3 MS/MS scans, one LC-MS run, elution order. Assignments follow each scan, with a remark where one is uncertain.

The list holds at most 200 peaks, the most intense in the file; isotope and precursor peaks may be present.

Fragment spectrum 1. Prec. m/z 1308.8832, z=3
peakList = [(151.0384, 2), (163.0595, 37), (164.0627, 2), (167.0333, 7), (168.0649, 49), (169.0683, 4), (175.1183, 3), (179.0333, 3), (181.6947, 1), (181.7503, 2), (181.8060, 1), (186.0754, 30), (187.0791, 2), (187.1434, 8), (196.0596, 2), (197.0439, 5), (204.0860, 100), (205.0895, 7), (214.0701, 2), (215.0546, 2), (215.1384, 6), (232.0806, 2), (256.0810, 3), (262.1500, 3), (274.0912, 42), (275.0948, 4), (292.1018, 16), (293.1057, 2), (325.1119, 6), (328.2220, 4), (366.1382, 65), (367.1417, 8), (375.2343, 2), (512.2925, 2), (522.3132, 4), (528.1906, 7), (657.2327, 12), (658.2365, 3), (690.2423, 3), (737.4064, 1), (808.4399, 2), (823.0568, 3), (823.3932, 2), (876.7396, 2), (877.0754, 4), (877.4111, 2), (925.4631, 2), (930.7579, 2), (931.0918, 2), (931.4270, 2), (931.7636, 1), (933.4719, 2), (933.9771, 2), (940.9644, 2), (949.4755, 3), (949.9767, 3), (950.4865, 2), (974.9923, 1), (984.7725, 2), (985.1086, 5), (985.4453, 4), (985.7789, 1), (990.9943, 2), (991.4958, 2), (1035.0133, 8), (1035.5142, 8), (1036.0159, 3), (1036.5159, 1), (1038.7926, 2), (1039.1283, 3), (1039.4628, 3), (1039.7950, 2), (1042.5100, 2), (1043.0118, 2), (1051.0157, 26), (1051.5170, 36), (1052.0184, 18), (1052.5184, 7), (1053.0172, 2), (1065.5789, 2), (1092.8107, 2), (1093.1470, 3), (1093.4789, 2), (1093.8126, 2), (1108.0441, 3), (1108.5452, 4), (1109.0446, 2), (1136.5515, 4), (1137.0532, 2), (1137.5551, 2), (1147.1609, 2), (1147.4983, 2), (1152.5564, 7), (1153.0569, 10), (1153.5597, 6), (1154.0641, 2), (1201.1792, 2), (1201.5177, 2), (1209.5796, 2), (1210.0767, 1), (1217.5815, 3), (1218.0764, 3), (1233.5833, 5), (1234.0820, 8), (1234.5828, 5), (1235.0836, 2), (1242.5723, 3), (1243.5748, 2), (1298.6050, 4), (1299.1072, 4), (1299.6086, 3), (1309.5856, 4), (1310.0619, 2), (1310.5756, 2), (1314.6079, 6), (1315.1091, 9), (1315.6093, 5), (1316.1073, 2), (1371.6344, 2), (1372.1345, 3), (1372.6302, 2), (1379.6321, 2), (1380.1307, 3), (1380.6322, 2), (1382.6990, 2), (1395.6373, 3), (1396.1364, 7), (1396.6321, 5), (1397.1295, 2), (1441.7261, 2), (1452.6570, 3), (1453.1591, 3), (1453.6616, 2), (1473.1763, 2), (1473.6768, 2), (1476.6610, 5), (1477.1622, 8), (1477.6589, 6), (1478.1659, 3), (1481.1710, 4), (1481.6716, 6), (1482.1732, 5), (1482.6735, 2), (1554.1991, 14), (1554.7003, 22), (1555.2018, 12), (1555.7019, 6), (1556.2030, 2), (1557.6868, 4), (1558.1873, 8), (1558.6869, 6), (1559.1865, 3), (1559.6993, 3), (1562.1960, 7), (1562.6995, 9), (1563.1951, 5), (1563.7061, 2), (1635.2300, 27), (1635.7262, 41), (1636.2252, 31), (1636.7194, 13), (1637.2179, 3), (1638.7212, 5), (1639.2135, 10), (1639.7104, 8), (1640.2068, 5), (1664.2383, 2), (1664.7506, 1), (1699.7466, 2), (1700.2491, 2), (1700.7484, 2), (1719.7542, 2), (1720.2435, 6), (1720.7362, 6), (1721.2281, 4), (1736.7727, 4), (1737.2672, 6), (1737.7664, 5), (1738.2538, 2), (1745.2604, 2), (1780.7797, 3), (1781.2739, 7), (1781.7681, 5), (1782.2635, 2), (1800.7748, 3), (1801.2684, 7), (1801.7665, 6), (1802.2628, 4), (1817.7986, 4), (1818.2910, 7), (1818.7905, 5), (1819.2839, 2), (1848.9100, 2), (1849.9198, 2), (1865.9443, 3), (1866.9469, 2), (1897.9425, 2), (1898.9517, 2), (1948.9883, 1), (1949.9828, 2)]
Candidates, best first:
- TILVDNNTWNNTHISR, glycosylated (about 2027 Da of glycan, composition uncertain) - 90%
Ion assignments:
168.06 → HexNAc-2H2O
169.07 → HexNAc-2H2O isotope
175.12 → y1
186.08 → HexNAc-H2O
187.08 → HexNAc-H2O isotope
187.14 → a2
204.09 → HexNAc
205.09 → HexNAc isotope
215.14 → b2
262.15 → y2
328.22 → b3
366.14 → HexHexNAc
367.14 → HexHexNAc isotope
375.23 → y3
512.29 → y4
528.19 → Hex2HexNAc
876.74 → Y4+++
877.08 → Y4+++ isotope
877.41 → Y4+++ 2nd isotope
930.76 → Y5+++
931.09 → Y5+++ isotope
931.43 → Y5+++ 2nd isotope
931.76 → Y5+++ 3rd isotope
949.48 → Y0++
949.98 → Y0++ isotope
950.49 → Y0++ 2nd isotope
1051.02 → Y1++
1051.52 → Y1++ isotope
1052.02 → Y1++ 2nd isotope
1052.52 → Y1++ 3rd isotope
1152.56 → Y2++
1153.06 → Y2++ isotope
1153.56 → Y2++ 2nd isotope
1154.06 → Y2++ 3rd isotope
1233.58 → Y3++
1234.08 → Y3++ isotope
1234.58 → Y3++ 2nd isotope
1235.08 → Y3++ 3rd isotope
1314.61 → Y4++
1315.11 → Y4++ isotope
1315.61 → Y4++ 2nd isotope
1316.11 → Y4++ 3rd isotope
1395.64 → Y5++
1396.14 → Y5++ isotope
1396.63 → Y5++ 2nd isotope
1397.13 → Y5++ 3rd isotope
1897.94 → Y0
1898.95 → Y0 isotope

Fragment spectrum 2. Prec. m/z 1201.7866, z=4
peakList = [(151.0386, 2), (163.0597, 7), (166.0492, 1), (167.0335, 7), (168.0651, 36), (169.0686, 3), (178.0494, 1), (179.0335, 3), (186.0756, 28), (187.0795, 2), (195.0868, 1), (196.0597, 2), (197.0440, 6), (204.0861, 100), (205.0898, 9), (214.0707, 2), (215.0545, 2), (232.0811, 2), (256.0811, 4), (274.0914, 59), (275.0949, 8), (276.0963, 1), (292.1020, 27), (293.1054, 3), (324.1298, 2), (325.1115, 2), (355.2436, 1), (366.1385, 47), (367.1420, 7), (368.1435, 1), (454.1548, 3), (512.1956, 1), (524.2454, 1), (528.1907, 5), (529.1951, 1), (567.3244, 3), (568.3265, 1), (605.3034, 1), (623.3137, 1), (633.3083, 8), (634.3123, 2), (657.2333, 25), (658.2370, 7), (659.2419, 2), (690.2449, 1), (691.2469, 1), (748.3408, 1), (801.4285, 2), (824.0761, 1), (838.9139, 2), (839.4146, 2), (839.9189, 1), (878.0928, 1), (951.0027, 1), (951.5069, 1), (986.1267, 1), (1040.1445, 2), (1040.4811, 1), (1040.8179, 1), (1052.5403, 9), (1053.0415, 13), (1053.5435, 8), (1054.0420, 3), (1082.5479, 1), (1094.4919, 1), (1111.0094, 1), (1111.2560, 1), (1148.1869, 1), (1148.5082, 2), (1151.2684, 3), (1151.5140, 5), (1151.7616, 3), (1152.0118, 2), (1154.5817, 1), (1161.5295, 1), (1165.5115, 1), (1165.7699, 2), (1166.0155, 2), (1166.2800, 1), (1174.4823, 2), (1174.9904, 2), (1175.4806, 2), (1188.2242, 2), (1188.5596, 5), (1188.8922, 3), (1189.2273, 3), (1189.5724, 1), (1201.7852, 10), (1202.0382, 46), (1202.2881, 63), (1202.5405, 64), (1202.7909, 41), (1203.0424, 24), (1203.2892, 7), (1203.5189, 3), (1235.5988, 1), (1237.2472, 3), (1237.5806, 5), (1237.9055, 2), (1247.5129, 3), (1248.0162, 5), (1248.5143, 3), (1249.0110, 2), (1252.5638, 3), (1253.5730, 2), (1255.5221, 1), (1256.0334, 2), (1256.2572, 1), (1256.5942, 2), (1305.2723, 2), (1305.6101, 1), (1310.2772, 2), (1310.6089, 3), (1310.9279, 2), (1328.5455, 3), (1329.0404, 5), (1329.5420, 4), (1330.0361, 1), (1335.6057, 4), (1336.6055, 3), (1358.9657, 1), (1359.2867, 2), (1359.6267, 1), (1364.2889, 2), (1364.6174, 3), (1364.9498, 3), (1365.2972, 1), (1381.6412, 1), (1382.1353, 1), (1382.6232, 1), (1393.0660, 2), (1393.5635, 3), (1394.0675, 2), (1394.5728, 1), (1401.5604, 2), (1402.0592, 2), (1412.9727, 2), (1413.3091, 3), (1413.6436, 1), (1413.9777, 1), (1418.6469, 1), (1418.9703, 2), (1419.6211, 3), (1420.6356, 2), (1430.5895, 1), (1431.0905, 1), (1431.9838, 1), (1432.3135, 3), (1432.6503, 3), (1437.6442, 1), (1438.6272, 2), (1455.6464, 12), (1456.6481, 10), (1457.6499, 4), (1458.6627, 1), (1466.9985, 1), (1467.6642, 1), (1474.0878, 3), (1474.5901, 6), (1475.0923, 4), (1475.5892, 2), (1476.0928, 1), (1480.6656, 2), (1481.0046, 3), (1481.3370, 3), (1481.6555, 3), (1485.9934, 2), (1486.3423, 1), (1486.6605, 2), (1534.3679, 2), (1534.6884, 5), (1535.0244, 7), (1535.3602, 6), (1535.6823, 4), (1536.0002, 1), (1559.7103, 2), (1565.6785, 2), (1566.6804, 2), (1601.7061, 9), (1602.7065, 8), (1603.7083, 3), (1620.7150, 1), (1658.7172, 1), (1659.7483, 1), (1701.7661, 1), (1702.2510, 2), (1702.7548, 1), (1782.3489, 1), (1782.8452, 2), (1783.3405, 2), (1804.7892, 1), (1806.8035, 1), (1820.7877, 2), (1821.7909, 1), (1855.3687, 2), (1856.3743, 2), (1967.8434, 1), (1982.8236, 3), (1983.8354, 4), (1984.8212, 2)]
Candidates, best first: no reliable match

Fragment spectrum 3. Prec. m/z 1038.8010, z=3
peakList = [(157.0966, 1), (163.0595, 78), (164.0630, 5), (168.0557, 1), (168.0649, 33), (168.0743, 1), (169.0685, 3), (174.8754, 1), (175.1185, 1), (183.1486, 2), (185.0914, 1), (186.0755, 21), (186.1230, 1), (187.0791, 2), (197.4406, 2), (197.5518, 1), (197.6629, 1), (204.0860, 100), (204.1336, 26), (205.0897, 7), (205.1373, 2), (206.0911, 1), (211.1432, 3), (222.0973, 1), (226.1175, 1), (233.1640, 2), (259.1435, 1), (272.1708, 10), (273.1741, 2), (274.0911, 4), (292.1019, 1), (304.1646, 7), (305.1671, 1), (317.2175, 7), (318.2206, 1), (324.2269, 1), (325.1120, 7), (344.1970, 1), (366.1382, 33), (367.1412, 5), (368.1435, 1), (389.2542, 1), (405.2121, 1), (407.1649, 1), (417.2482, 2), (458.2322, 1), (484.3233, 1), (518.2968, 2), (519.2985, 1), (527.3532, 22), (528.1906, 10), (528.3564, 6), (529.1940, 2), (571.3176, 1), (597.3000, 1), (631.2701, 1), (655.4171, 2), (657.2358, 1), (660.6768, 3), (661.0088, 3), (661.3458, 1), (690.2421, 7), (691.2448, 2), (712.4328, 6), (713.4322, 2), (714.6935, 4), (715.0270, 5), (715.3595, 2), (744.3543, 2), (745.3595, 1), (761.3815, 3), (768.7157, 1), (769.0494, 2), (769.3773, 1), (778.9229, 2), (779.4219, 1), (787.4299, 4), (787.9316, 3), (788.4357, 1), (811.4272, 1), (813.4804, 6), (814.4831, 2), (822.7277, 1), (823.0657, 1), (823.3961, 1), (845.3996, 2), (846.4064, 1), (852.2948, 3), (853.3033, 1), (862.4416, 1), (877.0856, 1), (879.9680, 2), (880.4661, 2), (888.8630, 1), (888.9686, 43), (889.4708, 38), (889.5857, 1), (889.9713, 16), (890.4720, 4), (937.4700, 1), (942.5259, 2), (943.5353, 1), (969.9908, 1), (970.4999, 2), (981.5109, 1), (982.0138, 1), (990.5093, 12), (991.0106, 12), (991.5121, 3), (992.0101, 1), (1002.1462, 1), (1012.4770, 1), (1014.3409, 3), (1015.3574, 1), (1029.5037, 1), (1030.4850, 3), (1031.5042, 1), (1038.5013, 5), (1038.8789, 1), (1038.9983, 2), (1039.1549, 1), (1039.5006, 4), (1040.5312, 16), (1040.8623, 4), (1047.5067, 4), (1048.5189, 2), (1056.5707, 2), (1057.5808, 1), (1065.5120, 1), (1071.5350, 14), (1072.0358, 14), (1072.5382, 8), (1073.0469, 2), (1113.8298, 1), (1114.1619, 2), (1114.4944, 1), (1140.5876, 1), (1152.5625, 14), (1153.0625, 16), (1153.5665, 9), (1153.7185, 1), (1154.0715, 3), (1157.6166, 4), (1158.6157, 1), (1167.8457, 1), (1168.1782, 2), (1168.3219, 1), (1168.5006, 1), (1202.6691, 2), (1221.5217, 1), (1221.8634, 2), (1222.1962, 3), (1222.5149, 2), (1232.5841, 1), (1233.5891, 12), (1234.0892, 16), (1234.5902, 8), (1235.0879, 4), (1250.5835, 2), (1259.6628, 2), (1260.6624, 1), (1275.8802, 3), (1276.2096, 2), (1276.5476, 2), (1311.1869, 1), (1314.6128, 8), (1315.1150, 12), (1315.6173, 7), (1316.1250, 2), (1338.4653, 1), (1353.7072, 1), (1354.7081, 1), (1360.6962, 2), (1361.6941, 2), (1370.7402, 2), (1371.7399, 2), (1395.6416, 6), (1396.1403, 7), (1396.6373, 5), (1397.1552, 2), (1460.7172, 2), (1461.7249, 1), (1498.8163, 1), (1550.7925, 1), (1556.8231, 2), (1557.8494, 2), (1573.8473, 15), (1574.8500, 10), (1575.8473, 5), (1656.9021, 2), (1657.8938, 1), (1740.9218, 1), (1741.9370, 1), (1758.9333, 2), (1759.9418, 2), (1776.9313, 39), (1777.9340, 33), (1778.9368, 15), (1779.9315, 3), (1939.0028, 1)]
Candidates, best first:
- GVFITNETGQPLIGK carrying about 1541 Da of N-glycan of unsettled composition - 90%
Ion assignments:
157.10 → b2
168.06 → HexNAc-2H2O
169.07 → HexNAc-2H2O isotope
183.15 → PL-CO internal
186.08 → HexNAc-H2O
186.12 → y2-H2O
187.08 → HexNAc-H2O isotope
204.09 → HexNAc
204.13 → y2
205.09 → HexNAc isotope
205.14 → y2 isotope
206.09 → HexNAc 2nd isotope
211.14 → PL internal
226.12 → QP internal
304.16 → b3
305.17 → b3 isotope
317.22 → y3
318.22 → y3 isotope
324.23 → PLI internal
366.14 → HexHexNAc
367.14 → HexHexNAc isotope
368.14 → HexHexNAc 2nd isotope
389.25 → a4
417.25 → b4
518.30 → b5
519.30 → b5 isotope
527.35 → y5
528.19 → Hex2HexNAc
528.36 → y5 isotope
529.19 → Hex2HexNAc isotope
655.42 → y6
660.68 → Y2+++
661.01 → Y2+++ isotope
661.35 → Y2+++ 2nd isotope
712.43 → y7
713.43 → y7 isotope
714.69 → Y3+++
715.03 → Y3+++ isotope
715.36 → Y3+++ 2nd isotope
744.35 → b7-NH3
745.36 → b7-NH3 isotope
761.38 → b7
768.72 → Y4+++
769.05 → Y4+++ isotope
769.38 → Y4+++ 2nd isotope
787.43 → Y0++
787.93 → Y0++ isotope
788.44 → Y0++ 2nd isotope
813.48 → y8
814.48 → y8 isotope
845.40 → b8-NH3
846.41 → b8-NH3 isotope
888.97 → Y1++
889.47 → Y1++ isotope
889.97 → Y1++ 2nd isotope
890.47 → Y1++ 3rd isotope
942.53 → y9
943.54 → y9 isotope
990.51 → Y2++
991.01 → Y2++ isotope
991.51 → Y2++ 2nd isotope
992.01 → Y2++ 3rd isotope
1030.49 → b10-NH3
1047.51 → b10
1048.52 → b10 isotope
1056.57 → y10
1057.58 → y10 isotope
1071.54 → Y3++
1072.04 → Y3++ isotope
1072.54 → Y3++ 2nd isotope
1073.05 → Y3++ 3rd isotope
1152.56 → Y4++
1153.06 → Y4++ isotope
1153.57 → Y4++ 2nd isotope
1154.07 → Y4++ 3rd isotope
1157.62 → y11
1158.62 → y11 isotope
1233.59 → Y5++
1234.09 → Y5++ isotope
1234.59 → Y5++ 2nd isotope
1235.09 → Y5++ 3rd isotope
1353.71 → b13-NH3
1354.71 → b13-NH3 isotope
1498.82 → y14-H2O
1573.85 → Y0
1574.85 → Y0 isotope
1575.85 → Y0 2nd isotope
1776.93 → Y1
1777.93 → Y1 isotope
1778.94 → Y1 2nd isotope
1779.93 → Y1 3rd isotope

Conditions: Digestion protease: trypsin. Fragmentation used: HCD.